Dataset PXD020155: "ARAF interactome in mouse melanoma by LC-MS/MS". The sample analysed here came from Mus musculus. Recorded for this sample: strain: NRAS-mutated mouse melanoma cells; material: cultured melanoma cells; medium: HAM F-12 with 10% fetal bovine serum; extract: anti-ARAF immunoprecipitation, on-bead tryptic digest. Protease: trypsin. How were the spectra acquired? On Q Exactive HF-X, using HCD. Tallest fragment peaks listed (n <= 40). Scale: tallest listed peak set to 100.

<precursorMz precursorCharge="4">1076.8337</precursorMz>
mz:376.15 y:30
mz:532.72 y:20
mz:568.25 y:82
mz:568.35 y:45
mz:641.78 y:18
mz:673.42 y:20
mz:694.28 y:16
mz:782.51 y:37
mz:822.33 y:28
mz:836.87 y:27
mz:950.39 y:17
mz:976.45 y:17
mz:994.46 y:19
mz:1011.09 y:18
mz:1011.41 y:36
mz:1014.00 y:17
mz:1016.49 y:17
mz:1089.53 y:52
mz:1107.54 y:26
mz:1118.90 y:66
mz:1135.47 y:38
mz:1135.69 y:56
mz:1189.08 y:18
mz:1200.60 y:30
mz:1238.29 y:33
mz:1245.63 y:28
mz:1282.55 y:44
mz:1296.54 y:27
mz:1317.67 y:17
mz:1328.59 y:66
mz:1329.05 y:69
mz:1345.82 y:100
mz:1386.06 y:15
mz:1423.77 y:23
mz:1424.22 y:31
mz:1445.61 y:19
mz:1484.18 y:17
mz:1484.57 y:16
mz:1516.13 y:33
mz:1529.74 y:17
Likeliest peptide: NAQHVEVESIPLPDMPHAPSNILIQDIPLPGAQPPSILKK
Match confidence: 0.60
Explained peaks: 1345.82 y13, 1135.69 y11, 1089.53 b10-H2O, 568.35 y11^2, 782.51 y7, 1245.63 b23^2, 1107.54 b10, 673.42 y13^2, 994.46 b9, 1189.08 b22^2, 976.45 b9-H2O, 1317.67 b12, 1529.74 b14